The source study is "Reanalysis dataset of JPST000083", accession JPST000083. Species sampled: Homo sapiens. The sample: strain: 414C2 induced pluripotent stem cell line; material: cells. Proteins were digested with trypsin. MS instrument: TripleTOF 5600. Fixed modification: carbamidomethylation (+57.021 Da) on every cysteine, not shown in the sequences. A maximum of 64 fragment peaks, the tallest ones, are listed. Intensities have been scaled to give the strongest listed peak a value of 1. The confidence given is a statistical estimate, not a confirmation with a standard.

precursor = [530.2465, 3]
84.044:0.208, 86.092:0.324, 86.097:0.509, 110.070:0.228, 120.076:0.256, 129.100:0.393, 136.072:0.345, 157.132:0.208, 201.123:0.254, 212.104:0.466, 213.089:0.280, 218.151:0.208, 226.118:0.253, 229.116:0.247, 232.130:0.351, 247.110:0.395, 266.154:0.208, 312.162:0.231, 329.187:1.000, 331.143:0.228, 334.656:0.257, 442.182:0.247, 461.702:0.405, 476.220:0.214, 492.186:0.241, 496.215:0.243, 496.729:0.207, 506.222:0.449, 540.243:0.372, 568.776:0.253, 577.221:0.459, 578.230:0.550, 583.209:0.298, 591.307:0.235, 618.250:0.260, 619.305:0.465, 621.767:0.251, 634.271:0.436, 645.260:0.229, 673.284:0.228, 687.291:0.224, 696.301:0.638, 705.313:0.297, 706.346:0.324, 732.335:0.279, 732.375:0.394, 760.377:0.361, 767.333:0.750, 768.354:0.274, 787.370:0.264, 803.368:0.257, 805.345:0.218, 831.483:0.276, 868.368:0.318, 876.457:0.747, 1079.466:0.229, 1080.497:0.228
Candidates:
* NNHCGIATAASYPNV (prob. 90%)
PTMs: only the fixed ones; Calculated mass: 1587.7100 Da; Mass error: +4.8 ppm; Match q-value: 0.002; Source protein: Cathepsin L2 (CTSV, O60911); Protein positions: 320-334; Measured neutral mass: 1587.718 Da; Residues the ladder does not order: N1-G5, A9-Y12, N14-V15
Fragment annotation: {"y3": 329.187, "b7": 767.333, "b6": 696.301, "L/I immonium": 86.097, "b9-NH3 2+": 461.702, "b11-H2O 2+": 540.243, "y2": 232.130, "b8": 868.368, "b5": 583.209, "b12-H2O 2+": 621.767, "y3-NH3": 312.162, "b11-H2O": 1079.466, "H immonium": 110.070, "b10-H2O 2+": 496.729}